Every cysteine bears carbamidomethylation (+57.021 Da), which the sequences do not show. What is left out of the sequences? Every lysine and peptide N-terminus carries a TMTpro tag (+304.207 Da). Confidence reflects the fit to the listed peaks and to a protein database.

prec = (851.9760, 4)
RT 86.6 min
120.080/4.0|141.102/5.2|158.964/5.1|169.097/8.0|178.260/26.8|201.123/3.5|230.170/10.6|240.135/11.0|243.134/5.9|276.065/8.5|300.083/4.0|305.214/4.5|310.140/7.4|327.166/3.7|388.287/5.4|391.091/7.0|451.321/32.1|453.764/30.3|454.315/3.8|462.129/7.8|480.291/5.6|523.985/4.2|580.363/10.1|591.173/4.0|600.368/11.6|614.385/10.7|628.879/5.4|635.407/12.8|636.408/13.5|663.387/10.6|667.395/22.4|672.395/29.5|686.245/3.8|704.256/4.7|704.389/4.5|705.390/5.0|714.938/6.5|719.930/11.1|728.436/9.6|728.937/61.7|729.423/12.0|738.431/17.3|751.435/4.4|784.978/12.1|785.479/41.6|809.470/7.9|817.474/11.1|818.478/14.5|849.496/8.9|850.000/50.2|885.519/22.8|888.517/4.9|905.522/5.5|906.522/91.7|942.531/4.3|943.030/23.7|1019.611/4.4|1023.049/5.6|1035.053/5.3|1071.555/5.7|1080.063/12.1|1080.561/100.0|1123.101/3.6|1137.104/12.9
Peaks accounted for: 451.321: y1 +K | 580.363: y2 +E | 667.395: y3 +S | 738.431: y4 +A | 809.470: y5 +A | 906.522: y6 +P | 453.764: y6^2 | 1019.611: y7 +I | 454.315: b3^2 +AKV | 600.368: b5^2 +YE | 628.879: b6^2 +G | 672.395: b7^2 +S | 728.937: b8^2 +I | 785.479: b9^2 +L | 850.000: b10^2 +E | 885.519: b11^2 +A | 943.030: b12^2 +D | 1023.049: b13^2 +C | 1080.561: b14^2 +D | 1137.104: b15^2 +I | 888.517: y6-18 | 614.385: y9-18^2 | 663.387: b7-18^2 | 719.930: b8-18^2 | 1071.555: b14-18^2 | 141.102: int PA-28 | 169.097: int PA | 201.123: int SI | 240.135: int PAA | 243.134: int LE | 276.065: int DC | 327.166: int PAAS | 391.091: int DCD | 462.129: int ADCD | 305.214: cleaved tag
Call: AKVYEGSILEADCDILIPAASEK
Probability: 99%
Elemental formula: C133[13C]21H253N29[15N]6O47S | Calculated mass: 3403.8730 Da | Mass error: +0.5 ppm | Intensity explained: 75% | Backbone bonds with an ion: 19 of 22 | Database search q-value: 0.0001 | Order taken from the database: A1-V3, Y4-E5

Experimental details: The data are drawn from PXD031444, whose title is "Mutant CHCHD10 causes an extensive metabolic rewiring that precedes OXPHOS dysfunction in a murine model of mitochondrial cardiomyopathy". Sample species: Mus musculus. Digested with trypsin. Mass spectrometer: Orbitrap Fusion Lumos. Fragmentation method: HCD.